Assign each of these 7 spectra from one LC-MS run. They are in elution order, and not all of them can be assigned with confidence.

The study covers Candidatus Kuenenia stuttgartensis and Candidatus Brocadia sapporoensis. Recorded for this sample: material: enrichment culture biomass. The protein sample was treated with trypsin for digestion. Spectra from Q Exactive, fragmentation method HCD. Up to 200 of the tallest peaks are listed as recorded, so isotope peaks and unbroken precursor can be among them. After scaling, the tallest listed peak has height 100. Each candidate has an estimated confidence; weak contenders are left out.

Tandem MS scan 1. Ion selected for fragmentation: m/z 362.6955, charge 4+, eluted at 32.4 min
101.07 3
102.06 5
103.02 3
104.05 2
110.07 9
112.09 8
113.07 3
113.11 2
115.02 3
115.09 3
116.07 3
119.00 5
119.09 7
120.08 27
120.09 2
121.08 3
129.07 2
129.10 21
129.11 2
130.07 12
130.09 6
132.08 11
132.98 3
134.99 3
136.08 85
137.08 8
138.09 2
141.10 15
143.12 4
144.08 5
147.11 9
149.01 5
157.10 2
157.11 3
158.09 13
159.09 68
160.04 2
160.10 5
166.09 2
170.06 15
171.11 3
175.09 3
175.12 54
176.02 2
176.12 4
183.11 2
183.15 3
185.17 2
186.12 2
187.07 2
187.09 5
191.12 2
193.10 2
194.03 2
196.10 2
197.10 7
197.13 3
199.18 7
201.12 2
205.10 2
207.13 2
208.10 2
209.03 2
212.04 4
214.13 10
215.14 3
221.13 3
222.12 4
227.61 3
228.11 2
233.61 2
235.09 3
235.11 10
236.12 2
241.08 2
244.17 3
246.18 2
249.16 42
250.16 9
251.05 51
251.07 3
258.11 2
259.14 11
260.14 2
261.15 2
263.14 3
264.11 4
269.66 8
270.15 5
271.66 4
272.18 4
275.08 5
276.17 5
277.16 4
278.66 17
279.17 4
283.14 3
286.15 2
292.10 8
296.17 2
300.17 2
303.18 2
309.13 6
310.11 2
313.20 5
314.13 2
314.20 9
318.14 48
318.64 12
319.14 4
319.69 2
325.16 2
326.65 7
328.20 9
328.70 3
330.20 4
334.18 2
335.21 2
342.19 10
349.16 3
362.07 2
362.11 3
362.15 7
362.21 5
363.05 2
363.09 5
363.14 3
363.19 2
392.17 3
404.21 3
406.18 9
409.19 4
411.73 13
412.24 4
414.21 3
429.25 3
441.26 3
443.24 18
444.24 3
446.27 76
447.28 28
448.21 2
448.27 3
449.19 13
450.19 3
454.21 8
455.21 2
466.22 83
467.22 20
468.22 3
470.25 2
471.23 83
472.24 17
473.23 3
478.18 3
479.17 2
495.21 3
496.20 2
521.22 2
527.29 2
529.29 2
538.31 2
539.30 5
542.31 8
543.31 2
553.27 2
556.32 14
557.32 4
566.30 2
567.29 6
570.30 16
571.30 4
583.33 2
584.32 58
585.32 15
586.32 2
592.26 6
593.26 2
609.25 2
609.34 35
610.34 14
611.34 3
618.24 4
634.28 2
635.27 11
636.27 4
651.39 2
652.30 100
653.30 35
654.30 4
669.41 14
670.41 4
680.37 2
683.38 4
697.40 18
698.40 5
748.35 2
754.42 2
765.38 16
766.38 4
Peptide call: VGRQEIIWGD[Dehydrated]HR (85%)
Backbone bonds with an ion: 9 of 11
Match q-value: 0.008
What each peak is: 175.12: y1, 409.19: y3, 205.10: y3++, 466.22: y4, 233.61: y4++, 652.30: y5, 326.65: y5++, 765.38: y6, 157.10: b2, 313.20: b3, 441.26: b4, 221.13: b4++, 570.30: b5, 683.38: b6, 157.11: y1-H2O, 158.09: y1-NH3, 392.17: y3-NH3, 196.10: y3-H2O++, 448.21: y4-H2O, 449.19: y4-NH3, 634.28: y5-H2O, 635.27: y5-NH3, 318.14: y5-NH3++, 748.35: y6-NH3, 296.17: b3-NH3, 553.27: b5-NH3, 129.10: a2, 542.31: a5, 292.10: internal GD[Dehydrated]H, 342.19: internal GRQ, 414.21: internal RQE, 454.21: internal IWGD[Dehydrated], 471.23: internal GRQE, 478.18: internal WGD[Dehydrated]H, 527.29: internal RQEI, 101.07: imm(Q), 102.06: imm(E), 110.07: imm(H), 112.09: imm(R-NH3), 159.09: imm(W), 160.10: imm(W) iso1, 176.12: y1 iso1, 318.64: y5-NH3++ iso1, 319.14: y5-NH3++ iso2, 450.19: y4-NH3 iso1, 455.21: internal IWGD[Dehydrated] iso1, 467.22: y4 iso1, 468.22: y4 iso2, 472.24: internal GRQE iso1, 543.31: a5 iso1, 571.30: b5 iso1, 653.30: y5 iso1, 654.30: y5 iso2, 766.38: y6 iso1

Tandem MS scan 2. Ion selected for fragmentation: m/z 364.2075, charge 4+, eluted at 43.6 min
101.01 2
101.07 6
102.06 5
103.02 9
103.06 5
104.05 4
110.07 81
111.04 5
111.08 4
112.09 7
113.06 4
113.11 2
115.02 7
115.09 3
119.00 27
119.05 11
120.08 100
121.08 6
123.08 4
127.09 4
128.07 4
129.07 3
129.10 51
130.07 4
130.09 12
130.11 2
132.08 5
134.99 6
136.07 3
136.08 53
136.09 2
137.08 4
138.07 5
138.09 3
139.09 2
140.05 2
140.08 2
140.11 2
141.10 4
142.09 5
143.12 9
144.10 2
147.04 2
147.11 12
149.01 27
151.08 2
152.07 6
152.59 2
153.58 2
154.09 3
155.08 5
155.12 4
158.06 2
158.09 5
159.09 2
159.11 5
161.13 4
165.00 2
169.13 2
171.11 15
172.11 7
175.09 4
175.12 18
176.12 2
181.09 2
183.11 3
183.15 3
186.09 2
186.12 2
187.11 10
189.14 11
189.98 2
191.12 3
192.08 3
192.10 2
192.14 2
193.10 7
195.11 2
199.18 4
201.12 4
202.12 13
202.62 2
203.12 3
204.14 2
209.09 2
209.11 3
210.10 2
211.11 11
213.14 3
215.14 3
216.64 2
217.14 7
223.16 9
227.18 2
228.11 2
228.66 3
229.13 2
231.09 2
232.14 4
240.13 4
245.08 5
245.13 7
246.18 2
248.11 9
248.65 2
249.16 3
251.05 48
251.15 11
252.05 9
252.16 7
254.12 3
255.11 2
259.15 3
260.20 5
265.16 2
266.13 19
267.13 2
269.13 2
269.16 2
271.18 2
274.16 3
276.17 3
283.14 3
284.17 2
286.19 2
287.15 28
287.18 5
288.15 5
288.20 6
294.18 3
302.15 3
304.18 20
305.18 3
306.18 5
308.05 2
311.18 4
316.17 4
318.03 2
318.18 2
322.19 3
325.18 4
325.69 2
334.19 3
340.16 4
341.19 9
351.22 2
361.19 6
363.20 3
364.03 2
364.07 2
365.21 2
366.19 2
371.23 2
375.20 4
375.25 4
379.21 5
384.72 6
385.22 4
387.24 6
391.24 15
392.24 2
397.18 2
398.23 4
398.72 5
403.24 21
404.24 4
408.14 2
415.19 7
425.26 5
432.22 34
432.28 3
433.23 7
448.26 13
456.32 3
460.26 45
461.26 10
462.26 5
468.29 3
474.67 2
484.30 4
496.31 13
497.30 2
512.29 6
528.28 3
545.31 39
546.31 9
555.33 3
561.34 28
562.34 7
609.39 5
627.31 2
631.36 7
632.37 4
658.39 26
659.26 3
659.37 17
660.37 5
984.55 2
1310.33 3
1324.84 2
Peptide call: FRVGAGAHLLGGE[Methyl]R (80%) or FRVGAGAHLLGGER[Methyl] (5%)
Localization is not certain.
What each peak is (best match): 175.12: y1, 318.18: y2, 375.20: y3, 432.22: y4, 545.31: y5, 658.39: y6, 398.23: y7++, 462.26: y9++, 304.18: b2, 152.59: b2++, 659.37: b7, 398.72: b8++, 158.09: y1-NH3, 415.19: y4-NH3, 528.28: y5-NH3, 287.15: b2-NH3, 375.25: a3, 186.09: internal GAG, 266.13: internal GAH, 322.19: internal AHL, 379.21: internal GAHL, 110.07: imm(H), 112.09: imm(R-NH3), 120.08: imm(F), 111.08: imm(H) iso1, 121.08: imm(F) iso1, 176.12: y1 iso1, 288.15: b2-NH3 iso1, 305.18: b2 iso1, 433.23: y4 iso1, 546.31: y5 iso1

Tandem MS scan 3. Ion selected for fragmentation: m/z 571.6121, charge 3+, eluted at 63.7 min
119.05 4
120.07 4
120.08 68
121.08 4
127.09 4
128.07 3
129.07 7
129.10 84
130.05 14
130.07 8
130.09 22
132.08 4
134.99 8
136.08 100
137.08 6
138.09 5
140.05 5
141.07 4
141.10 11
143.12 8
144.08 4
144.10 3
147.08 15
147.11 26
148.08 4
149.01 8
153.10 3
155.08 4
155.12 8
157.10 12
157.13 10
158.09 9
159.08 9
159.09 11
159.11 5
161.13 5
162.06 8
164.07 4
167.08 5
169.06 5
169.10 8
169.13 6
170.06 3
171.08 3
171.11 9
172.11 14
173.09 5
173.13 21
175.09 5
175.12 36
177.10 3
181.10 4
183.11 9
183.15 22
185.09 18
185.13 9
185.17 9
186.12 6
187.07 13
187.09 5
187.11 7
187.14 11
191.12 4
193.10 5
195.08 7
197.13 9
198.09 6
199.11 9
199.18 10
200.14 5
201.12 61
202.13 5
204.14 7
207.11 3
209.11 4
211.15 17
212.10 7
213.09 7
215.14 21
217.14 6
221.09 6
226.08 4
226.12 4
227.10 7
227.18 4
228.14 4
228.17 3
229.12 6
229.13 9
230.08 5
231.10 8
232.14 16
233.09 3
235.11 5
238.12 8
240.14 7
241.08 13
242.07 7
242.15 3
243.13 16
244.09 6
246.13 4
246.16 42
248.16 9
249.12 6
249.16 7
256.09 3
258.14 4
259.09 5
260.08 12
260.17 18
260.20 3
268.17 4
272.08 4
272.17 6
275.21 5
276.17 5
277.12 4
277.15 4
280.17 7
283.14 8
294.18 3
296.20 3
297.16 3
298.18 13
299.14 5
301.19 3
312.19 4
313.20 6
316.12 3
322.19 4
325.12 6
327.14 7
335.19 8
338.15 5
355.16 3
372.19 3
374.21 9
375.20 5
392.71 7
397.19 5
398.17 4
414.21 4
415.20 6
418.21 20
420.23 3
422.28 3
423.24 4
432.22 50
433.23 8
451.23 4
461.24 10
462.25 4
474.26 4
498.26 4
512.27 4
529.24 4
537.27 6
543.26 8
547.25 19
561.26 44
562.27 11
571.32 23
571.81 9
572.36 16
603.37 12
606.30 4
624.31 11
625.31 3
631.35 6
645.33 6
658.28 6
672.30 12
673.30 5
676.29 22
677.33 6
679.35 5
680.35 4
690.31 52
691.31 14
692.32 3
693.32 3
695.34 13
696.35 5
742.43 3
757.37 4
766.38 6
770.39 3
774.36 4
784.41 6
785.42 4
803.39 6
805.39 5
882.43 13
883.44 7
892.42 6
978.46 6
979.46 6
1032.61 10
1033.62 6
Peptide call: SPIYYAAGSIEEGE[Methyl]GR (65%) or SPIYYAAGSIEEGEGR[Methyl] (5%) or SPIYYAAGSIEE[Methyl]GEGR (5%)
Localization is not certain.
What each peak is (best match): 175.12: y1, 232.14: y2, 375.20: y3, 432.22: y4, 561.26: y5, 690.31: y6, 803.39: y7, 185.09: b2, 298.18: b3, 461.24: b4, 624.31: b5, 695.34: b6, 766.38: b7, 158.09: y1-NH3, 414.21: y4-H2O, 415.20: y4-NH3, 543.26: y5-H2O, 672.30: y6-H2O, 167.08: b2-H2O, 280.17: b3-H2O, 606.30: b5-H2O, 677.33: b6-H2O, 805.39: b8-H2O, 892.42: b9-H2O, 157.10: a2, 240.14: internal GSI-H2O, 258.14: internal GSI, 316.12: internal EEG, 374.21: internal PIY, 398.17: internal YYA, 537.27: internal PIYY, 679.35: internal PIYYAA, 136.08: imm(Y), 137.08: imm(Y) iso1, 462.25: b4 iso1, 562.27: y5 iso1, 625.31: b5 iso1, 673.30: y6-H2O iso1, 691.31: y6 iso1, 692.32: y6 iso2, 696.35: b6 iso1

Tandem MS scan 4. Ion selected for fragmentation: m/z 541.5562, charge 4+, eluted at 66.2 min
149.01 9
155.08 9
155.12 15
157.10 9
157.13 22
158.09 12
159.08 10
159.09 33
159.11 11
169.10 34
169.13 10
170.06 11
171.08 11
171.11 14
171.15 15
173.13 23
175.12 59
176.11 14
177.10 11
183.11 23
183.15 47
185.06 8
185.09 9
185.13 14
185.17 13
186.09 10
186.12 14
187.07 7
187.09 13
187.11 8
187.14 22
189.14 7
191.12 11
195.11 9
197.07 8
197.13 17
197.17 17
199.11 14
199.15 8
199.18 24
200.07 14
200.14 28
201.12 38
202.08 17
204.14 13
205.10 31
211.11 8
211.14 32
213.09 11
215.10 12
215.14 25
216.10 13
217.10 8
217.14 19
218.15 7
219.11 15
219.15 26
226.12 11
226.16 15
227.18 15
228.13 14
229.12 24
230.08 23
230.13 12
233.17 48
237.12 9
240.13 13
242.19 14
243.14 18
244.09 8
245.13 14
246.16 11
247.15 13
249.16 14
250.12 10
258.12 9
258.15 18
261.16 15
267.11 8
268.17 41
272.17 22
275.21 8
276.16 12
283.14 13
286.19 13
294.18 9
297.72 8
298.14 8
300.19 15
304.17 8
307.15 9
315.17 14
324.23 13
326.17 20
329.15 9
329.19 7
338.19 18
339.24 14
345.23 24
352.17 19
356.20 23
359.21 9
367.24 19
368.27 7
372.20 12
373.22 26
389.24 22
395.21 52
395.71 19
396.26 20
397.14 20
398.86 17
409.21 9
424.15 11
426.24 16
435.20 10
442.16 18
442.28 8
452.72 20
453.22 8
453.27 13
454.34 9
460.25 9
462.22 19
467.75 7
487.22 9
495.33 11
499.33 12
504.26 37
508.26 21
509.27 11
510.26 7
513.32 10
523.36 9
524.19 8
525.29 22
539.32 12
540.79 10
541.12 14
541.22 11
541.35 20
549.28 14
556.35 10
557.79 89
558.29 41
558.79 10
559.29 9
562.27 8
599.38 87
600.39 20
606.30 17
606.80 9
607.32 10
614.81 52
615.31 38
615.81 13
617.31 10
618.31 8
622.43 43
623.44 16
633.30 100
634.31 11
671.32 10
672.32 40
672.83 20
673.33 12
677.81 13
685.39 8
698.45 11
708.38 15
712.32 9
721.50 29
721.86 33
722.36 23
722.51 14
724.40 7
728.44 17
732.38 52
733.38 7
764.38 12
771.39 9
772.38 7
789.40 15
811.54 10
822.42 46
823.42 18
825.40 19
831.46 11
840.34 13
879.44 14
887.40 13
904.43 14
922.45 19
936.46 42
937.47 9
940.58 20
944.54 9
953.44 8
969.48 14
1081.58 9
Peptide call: LLKPAVVVDNPLDTYPD[Dehydrated]RR (85%)
Backbone bonds with an ion: 11 of 18
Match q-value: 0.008
What each peak is: 175.12: y1, 525.29: y4, 789.40: y6, 395.21: y6++, 904.43: y7, 452.72: y7++, 557.79: y9++, 372.20: y9+++, 614.81: y10++, 672.32: y11++, 721.86: y12++, 771.39: y13++, 227.18: b2, 523.36: b5, 622.43: b6, 721.50: b7, 158.09: y1-NH3, 508.26: y4-NH3, 772.38: y6-NH3, 887.40: y7-NH3, 606.30: y10-NH3++, 169.13: b3-H2O++, 218.15: b4-NH3++, 199.18: a2, 268.17: internal PAV, 326.17: internal PLD, 329.15: internal VDN, 339.24: internal LKP, 367.24: internal PAVV, 396.26: internal KPAV, 395.71: y6++ iso1, 509.27: y4-NH3 iso1, 558.29: y9++ iso1, 558.79: y9++ iso2, 559.29: y9++ iso3, 615.31: y10++ iso1, 615.81: y10++ iso2, 623.44: b6 iso1, 672.83: y11++ iso1, 673.33: y11++ iso2, 722.36: y12++ iso1, 722.51: b7 iso1

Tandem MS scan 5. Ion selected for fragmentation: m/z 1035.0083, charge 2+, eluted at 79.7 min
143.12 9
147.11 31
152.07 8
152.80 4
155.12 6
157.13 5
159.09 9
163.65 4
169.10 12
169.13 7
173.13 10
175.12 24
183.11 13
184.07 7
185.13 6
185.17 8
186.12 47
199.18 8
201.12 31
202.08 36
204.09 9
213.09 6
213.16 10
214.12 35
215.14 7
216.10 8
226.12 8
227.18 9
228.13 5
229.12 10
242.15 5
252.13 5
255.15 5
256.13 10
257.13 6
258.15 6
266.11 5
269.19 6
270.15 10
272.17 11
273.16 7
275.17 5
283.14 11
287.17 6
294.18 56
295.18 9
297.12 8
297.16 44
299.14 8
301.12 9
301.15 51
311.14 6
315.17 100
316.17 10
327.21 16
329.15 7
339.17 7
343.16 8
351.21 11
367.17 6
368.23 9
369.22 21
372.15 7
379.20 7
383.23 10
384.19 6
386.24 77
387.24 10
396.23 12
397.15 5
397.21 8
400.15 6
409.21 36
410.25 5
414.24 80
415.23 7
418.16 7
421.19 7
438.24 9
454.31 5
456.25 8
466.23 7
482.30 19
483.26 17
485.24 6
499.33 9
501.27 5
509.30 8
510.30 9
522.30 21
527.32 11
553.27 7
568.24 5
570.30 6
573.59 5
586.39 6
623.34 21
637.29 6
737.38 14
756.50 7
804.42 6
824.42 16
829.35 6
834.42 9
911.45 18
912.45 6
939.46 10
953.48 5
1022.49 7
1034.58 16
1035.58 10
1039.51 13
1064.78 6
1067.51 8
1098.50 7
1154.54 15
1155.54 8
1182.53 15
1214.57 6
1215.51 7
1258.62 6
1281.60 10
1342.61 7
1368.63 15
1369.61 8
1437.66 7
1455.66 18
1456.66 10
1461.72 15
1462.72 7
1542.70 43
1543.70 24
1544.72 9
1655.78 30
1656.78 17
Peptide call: unidentified

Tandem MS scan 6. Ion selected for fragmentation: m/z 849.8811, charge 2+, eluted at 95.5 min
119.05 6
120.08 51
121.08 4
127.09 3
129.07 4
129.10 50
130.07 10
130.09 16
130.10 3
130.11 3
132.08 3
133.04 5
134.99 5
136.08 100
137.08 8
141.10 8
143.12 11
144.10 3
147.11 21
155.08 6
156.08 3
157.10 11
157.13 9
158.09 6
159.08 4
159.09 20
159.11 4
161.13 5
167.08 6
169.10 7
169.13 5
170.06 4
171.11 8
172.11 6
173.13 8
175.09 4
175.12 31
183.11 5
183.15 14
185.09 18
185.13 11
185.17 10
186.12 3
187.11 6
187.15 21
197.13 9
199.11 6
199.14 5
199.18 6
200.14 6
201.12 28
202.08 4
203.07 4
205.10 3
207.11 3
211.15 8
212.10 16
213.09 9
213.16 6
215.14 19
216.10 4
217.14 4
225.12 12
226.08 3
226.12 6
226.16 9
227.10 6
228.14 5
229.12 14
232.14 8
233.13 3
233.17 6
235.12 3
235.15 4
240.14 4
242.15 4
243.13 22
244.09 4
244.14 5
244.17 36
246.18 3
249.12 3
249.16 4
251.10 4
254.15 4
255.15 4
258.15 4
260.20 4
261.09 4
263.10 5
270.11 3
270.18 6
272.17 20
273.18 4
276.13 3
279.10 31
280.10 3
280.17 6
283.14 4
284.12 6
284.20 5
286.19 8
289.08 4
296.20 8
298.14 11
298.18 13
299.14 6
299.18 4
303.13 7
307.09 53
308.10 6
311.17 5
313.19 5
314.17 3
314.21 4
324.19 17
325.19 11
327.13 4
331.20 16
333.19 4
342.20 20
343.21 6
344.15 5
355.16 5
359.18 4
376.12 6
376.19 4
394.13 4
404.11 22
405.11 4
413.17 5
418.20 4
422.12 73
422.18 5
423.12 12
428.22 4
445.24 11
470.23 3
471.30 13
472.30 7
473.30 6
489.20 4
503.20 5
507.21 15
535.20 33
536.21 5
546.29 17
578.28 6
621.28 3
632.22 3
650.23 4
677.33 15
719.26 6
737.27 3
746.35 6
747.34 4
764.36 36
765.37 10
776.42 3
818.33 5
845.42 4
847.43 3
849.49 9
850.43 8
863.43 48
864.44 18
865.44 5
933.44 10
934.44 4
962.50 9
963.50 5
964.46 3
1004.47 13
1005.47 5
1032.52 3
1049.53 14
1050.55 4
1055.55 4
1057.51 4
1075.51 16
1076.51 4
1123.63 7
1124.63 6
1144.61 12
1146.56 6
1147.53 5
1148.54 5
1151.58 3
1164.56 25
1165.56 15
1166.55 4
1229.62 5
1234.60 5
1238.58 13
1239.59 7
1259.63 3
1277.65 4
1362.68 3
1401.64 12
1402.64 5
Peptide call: [Formyl]-DYDIDSVVSMTNSPK (85%)
Backbone bonds with an ion: 13 of 14
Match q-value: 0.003
What each peak is: 147.11: y1, 244.17: y2, 331.20: y3, 445.24: y4, 546.29: y5, 677.33: y6, 764.36: y7, 863.43: y8, 962.50: y9, 1049.53: y10, 1164.56: y11, 1277.65: y12, 307.09: b2, 422.12: b3, 535.20: b4, 650.23: b5, 737.27: b6, 129.10: y1-H2O, 130.09: y1-NH3, 226.16: y2-H2O, 313.19: y3-H2O, 314.17: y3-NH3, 428.22: y4-NH3, 746.35: y7-H2O, 747.34: y7-NH3, 845.42: y8-H2O, 1146.56: y11-H2O, 1147.53: y11-NH3, 1259.63: y12-H2O, 289.08: b2-H2O, 404.11: b3-H2O, 632.22: b5-H2O, 719.26: b6-H2O, 818.33: b7-H2O, 279.10: a2, 394.13: a3, 507.21: a4, 157.10: internal SP-CO, 159.11: internal SV-CO, 167.08: internal SP-H2O, 169.10: internal SV-H2O, 185.09: internal SP, 187.11: internal SV, 199.14: internal VV, 201.12: internal DI-CO, 202.08: internal NS, 203.07: internal DS, 216.10: internal TN, 229.12: internal DI, 303.13: internal TNS, 136.08: imm(Y), 137.08: imm(Y) iso1, 280.10: a2 iso1, 308.10: b2 iso1, 405.11: b3-H2O iso1, 423.12: b3 iso1, 536.21: b4 iso1, 765.37: y7 iso1, 864.44: y8 iso1, 865.44: y8 iso2, 963.50: y9 iso1, 1148.54: y11-NH3 iso1, 1165.56: y11 iso1

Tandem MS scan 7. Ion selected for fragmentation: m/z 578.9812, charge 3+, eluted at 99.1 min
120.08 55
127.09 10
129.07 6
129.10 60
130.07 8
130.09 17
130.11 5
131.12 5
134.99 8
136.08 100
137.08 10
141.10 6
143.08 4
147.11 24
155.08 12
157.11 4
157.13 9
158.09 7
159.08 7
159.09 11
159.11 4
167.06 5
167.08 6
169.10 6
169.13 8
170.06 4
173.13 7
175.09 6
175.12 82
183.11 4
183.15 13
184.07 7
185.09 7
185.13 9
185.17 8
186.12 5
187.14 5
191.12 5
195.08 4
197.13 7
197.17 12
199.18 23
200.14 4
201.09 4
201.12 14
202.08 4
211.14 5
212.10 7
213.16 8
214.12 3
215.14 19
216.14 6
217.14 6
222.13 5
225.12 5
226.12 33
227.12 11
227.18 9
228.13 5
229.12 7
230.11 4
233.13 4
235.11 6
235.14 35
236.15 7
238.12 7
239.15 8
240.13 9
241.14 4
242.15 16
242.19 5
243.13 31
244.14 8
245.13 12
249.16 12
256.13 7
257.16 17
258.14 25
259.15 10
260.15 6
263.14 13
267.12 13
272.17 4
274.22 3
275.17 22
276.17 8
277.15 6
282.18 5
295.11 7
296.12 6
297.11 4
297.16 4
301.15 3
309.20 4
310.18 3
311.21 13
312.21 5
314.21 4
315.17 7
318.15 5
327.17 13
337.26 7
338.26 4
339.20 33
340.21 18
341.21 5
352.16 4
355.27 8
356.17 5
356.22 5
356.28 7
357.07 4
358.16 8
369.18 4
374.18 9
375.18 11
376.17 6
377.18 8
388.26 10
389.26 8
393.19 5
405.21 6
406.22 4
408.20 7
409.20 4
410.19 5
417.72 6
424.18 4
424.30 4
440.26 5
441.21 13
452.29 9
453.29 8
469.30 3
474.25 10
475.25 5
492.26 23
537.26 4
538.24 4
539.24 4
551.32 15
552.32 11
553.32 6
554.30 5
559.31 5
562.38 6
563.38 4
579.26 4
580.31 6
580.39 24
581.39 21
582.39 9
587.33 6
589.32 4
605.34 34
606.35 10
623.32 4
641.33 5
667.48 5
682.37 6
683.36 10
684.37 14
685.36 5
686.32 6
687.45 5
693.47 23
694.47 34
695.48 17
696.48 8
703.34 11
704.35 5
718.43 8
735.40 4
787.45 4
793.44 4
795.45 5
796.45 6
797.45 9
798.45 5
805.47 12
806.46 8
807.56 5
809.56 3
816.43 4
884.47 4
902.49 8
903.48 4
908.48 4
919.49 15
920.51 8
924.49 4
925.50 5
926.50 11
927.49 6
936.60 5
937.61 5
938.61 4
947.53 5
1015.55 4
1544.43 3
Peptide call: YVNPSAAINSLLVW[Dioxidation]R (90%)
Backbone bonds with an ion: 10 of 14
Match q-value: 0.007
What each peak is: 175.12: y1, 393.19: y2, 492.26: y3, 605.34: y4, 718.43: y5, 805.47: y6, 263.14: b2, 377.18: b3, 703.34: b7, 816.43: b8, 157.11: y1-H2O, 158.09: y1-NH3, 375.18: y2-H2O, 376.17: y2-NH3, 238.12: y3-NH3++, 587.33: y4-H2O, 787.45: y6-H2O, 686.32: b7-NH3, 235.14: a2, 212.10: internal SAA-H2O, 230.11: internal SAA, 256.13: internal PSA, 297.16: internal INS-H2O, 314.21: internal SLL, 315.17: internal INS, 327.17: internal PSAA, 554.30: internal PSAAIN, 136.08: imm(Y), 159.09: imm(W), 137.08: imm(Y) iso1, 236.15: a2 iso1, 606.35: y4 iso1, 806.46: y6 iso1